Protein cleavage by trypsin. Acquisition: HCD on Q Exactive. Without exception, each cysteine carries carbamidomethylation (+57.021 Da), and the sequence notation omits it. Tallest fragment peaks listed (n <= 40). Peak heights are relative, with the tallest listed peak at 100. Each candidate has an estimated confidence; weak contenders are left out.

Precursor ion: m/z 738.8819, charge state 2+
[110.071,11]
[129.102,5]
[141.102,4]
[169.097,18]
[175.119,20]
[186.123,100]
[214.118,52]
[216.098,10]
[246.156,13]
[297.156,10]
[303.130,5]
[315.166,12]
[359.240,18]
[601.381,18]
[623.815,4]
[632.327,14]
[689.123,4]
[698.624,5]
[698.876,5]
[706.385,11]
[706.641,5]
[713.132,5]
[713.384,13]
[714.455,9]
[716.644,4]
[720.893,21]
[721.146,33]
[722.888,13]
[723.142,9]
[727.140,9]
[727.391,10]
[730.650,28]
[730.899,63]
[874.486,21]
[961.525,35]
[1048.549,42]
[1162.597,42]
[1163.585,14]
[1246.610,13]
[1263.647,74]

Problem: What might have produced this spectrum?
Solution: NVTNSSCLK[+114.0429]LAR (0.99)

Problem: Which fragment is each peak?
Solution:
175.119	y1
246.156	y2
359.240	y3
601.381	y4
714.455	y5
874.486	y6
961.525	y7
1048.549	y8
1162.597	y9
1263.647	y10
632.327	y10 2+
214.118	b2
315.166	b3
1246.610	y10-NH3
623.815	y10-NH3 2+
297.156	b3-H2O
186.123	a2
216.098	internal-TN
303.130	internal-TNS

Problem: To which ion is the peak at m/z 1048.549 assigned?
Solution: mz=1048.549; ion=y8; description=the last 8 residues (SSCLKLAR), charge 1+